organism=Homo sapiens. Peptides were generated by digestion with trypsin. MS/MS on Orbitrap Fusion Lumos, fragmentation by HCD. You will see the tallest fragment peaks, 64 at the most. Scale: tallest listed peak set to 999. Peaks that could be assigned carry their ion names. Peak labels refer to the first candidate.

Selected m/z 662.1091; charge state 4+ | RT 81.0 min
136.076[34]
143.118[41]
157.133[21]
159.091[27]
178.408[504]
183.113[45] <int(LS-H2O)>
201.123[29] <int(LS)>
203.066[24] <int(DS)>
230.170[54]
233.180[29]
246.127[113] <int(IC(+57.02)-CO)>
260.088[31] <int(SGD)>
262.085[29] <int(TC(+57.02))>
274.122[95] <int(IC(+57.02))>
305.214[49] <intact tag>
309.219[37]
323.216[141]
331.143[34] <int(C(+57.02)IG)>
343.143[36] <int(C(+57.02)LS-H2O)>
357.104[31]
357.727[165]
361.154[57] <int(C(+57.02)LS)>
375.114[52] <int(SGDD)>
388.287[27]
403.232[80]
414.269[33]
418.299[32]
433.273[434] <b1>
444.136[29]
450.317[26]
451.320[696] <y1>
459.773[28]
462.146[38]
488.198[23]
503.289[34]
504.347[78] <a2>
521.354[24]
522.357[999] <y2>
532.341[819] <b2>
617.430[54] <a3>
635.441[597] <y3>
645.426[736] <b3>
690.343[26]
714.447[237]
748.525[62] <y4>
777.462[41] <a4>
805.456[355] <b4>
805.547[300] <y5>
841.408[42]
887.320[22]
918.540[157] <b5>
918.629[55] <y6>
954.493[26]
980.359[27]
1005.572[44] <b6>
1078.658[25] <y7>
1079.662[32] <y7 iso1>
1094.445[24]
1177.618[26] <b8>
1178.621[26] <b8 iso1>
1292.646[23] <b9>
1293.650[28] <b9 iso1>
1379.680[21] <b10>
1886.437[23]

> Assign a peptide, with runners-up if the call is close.
(+304.21)-QVIC(+57.02)LSGDDSSTC(+57.02)IGILAK(+304.21)
Assignment confidence: 0.99
Could also be: -

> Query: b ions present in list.
b1, b2, b3, b4, b5, b6, b8, b9 and b10.

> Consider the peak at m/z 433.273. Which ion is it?
At m/z 433.273 the ion is b1, which denotes the first residue (Q), charge 1+.

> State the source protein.
Enhancer of mRNA-decapping protein 4 (EDC4, Q6P2E9), residues 78 to 96.